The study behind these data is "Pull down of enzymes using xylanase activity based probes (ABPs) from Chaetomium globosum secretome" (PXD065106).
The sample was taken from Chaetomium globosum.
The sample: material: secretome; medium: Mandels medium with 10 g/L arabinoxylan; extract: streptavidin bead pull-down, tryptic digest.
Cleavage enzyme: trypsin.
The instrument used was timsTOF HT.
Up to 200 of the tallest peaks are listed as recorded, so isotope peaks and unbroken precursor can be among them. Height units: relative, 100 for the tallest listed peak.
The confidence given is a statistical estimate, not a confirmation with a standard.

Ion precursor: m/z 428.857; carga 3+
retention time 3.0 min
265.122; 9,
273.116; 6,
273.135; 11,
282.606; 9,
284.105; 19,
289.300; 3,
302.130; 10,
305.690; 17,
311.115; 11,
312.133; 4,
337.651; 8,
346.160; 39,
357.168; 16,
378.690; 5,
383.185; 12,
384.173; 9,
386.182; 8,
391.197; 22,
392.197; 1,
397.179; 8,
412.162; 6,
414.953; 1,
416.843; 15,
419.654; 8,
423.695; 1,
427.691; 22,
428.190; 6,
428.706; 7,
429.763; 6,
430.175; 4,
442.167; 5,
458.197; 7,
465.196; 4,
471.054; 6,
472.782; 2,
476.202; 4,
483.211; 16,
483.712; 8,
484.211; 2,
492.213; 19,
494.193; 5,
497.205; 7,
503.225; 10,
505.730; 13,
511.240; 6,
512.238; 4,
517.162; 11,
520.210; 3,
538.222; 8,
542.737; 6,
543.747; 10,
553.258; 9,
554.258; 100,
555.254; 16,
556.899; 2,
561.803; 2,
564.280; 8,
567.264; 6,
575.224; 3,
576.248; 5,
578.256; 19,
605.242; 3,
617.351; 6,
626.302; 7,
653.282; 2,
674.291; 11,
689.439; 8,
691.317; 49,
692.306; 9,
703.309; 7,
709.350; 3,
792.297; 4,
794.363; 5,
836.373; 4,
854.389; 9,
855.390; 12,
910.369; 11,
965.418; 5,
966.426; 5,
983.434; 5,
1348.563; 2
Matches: {"EATEYHYTDR": "confident, 99%"}
Calculated monoisotopic mass: 1283.5418 Da | Backbone bonds with an ion: 7 of 9 | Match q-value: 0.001 | From protein: GH16 domain-containing protein (CHGG_09093, Q2GSG1)
Identified fragments: y2-NH3 = 273.116; b3 = 302.130; y5-NH3(2+) = 337.651; y5(2+) = 346.160; y3 = 391.197; y3 13C = 392.197; int EYH-H2O = 412.162; int EYH = 430.175; int ATEY = 465.196; y7-H2O(2+) = 483.211; y7-H2O(2+) 13C = 483.712; y7-H2O(2+) 13C2 = 484.211; y7(2+) = 492.213; y8(2+) = 542.737; y4 = 554.258; y9(2+) = 578.256; y5-NH3 = 674.291; y5 = 691.317; y6-H2O = 836.373; y6 = 854.389; y7-H2O = 965.418; y7-H2O 13C = 966.426; y7 = 983.434